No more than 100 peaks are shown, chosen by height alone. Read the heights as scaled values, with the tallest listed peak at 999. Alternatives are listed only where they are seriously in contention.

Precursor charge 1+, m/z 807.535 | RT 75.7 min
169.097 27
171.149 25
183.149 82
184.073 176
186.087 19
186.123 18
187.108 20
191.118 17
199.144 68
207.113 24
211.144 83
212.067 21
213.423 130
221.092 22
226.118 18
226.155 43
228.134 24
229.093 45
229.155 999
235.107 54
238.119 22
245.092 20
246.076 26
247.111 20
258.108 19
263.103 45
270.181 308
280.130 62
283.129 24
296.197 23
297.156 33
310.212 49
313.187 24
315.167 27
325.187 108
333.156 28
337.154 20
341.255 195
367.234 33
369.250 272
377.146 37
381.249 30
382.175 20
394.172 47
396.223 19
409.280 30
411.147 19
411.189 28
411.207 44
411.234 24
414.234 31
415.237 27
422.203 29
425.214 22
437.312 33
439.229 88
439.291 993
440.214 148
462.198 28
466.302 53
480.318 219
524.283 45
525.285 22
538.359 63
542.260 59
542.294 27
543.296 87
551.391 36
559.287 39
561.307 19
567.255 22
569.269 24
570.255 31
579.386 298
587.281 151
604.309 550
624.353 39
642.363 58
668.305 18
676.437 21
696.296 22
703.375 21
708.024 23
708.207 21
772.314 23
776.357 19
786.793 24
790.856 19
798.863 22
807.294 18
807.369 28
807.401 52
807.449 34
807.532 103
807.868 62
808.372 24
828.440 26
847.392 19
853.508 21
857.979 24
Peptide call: VVAVPLPL (prob. 99%)
PTMs: none; Elemental formula: C40H70N8O9; Monoisotopic mass: 806.5266 Da; Matched intensity: 49%; Cleavages seen: 6 of 7; From protein: Alpha-2-HS-glycoprotein (AHSG, P12763); Location: 297-304; Protein's organism: Bos taurus; Measured neutral mass: 806.528 Da; Order not fixed by the main ion series: none
Annotation:
171.149 → a2
199.144 → b2
211.144 → y2-H2O
229.155 → y2
270.181 → b3
310.212 → internal-VPL
341.255 → a4
367.234 → internal-VAVP
369.250 → b4
381.249 → internal-AVPL
439.291 → y4
466.302 → b5
538.359 → y5
551.391 → a6
579.386 → b6
676.437 → b7
807.532 → prec

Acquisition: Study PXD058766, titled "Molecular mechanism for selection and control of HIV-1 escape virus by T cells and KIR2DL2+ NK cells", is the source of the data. Organisms in this study: Homo sapiens and Human immunodeficiency virus 1. Conditions of this sample: strain: CD4.221-C*12:02; material: B lymphoblastoid cells; treatment: HIV-1 NL4-3 PolV472A infection; genotype: virus Pol V472A mutant; time: 3 days post infection; extract: HLA class I peptides (W6/32 immunoprecipitation); fraction: even fraction pool. The peptides were analyzed without enzymatic digestion. The experiment used Q Exactive HF as its mass spectrometer.